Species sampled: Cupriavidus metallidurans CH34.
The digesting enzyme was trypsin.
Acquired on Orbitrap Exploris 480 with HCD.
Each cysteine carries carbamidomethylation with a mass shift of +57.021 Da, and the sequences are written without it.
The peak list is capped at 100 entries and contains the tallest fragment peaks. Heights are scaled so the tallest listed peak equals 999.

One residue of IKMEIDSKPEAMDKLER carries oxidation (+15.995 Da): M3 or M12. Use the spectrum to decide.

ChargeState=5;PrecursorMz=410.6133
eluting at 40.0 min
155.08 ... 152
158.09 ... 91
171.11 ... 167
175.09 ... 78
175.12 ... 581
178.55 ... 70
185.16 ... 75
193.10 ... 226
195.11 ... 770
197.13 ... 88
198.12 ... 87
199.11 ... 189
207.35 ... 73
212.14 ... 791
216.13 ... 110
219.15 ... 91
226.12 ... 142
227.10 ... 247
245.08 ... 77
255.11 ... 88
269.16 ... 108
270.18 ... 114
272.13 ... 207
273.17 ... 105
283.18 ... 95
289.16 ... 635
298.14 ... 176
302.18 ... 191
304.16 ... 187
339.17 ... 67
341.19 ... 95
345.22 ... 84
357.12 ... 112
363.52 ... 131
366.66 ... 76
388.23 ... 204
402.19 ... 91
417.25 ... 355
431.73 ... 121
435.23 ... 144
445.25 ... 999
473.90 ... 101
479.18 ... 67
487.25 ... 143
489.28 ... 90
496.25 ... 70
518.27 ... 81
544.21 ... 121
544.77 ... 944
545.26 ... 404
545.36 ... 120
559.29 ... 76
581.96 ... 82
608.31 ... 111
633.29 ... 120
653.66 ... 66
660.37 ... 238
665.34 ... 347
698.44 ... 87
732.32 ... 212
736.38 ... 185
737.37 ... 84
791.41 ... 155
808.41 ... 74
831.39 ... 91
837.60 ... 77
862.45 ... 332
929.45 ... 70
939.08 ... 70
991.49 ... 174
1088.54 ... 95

When tested against b3^2+ at 195.11, y9^2+ at 544.77 and y7 at 862.45, the placement at M3 holds and the placement at M12 does not. The site turns out to be M3: IKM(+15.99)EIDSKPEAMDKLER.

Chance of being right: 99%
Peak assignments: 158.09 = y1-17 | 175.12 = y1 | 195.11 = b3^2+ | 273.17 = y4^2+ | 298.14 = int. PEA | 304.16 = y2 | 363.52 = y9^3+ | 417.25 = y3 | 431.73 = y7^2+ | 435.23 = y11^3+ | 487.25 = y8-18^2+ | 496.25 = y8^2+ | 518.27 = b4 | 544.77 = y9^2+ | 660.37 = y5 | 791.41 = y6 | 862.45 = y7 | 929.45 = b16-17^2+ | 991.49 = y8 | 1088.54 = y9